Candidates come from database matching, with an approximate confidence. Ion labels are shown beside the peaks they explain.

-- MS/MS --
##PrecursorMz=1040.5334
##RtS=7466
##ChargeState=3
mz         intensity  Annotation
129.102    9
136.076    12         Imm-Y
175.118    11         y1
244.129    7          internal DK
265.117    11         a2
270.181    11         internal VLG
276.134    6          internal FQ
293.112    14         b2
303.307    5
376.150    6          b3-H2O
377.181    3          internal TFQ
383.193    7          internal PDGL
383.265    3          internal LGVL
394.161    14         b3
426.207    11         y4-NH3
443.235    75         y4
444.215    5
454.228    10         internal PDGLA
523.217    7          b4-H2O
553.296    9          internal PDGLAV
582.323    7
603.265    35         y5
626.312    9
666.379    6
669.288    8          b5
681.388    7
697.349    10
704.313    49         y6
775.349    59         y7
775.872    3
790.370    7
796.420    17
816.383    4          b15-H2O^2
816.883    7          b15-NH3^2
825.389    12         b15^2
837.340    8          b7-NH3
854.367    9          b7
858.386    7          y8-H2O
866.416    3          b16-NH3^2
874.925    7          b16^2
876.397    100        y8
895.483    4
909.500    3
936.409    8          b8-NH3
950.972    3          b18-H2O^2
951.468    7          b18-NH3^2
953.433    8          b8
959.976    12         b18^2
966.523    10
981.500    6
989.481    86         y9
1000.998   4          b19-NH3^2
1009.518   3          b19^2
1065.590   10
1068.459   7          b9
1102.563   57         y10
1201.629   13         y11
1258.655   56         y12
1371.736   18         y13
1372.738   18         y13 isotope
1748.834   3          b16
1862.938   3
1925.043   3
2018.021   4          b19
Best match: YETFQNAVDKPDGLAVLGVLITATC(+57.02)PGNR (very high, 99%)
Modified residues: carbamidomethylation on C25; Formula: C137H219N37O44S; Precursor error: +0.8 ppm; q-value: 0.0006; Species: Stylophora pistillata; Precursor neutral mass: 3118.578 Da

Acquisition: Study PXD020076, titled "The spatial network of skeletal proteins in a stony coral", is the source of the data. The sample is from Stylophora pistillata. Bleached skeletal powder cross-linked with BS3 (5 or 10 mM), decalcified in 0.5 M EDTA into soluble and insoluble fractions, SDS-PAGE stacked, in-gel trypsin digestion; C18 reversed-phase LC-MS/MS on Q Exactive HF, cross-link search. Sample conditions: material: skeleton (cleaned skeletal powder); treatment: BS3 cross-linking; extract: EDTA-soluble skeletal organic matrix. Enzymatic digestion was performed using trypsin. Instrument: Q Exactive HF.